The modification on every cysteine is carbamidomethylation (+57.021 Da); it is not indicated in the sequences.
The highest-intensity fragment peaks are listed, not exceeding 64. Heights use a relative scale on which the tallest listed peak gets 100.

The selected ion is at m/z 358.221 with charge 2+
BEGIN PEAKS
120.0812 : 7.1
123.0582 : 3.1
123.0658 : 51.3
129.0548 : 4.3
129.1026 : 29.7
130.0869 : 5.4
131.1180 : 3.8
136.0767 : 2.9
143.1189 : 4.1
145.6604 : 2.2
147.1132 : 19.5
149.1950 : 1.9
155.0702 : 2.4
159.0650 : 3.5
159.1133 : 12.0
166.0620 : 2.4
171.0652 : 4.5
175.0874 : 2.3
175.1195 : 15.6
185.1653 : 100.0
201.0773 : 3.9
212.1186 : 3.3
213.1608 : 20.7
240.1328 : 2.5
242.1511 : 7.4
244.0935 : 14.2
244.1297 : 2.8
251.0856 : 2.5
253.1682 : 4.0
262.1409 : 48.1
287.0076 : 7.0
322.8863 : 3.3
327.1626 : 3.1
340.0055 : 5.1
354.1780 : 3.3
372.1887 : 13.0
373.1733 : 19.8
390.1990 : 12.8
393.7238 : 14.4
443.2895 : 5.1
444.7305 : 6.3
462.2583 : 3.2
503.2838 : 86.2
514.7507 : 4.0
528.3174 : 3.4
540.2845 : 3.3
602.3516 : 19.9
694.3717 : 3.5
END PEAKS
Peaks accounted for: 185.1653 a2, 503.2838 y5, 262.1409 y2, 129.1026 y1-H2O, 213.1608 b2, 602.3516 y6, 147.1132 y1, 242.1511 internal ALG, 130.0869 y1-NH3, 244.1297 y2-H2O
Call: LVALGDK
Confidence: leaning, 65%
Alternatives: LVLAGDK, doubtful, 10%; LVVDAAK, doubtful, 5%
Precursor neutral mass: 714.427 Da

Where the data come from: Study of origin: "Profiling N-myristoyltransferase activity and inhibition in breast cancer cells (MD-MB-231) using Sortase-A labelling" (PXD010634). The sample was taken from Homo sapiens. Recorded for this sample: strain: MDA-MB-231; material: cell lysate; treatment: IMP-1088 (NMT inhibitor); dose: 100 nM; time: 24 h; medium: low-glucose DMEM with 10% FBS; extract: no SrtA control, biotin peptide enrichment. Peptides were produced with trypsin as the protease. Spectra were acquired by HCD fragmentation; the instrument was Q Exactive.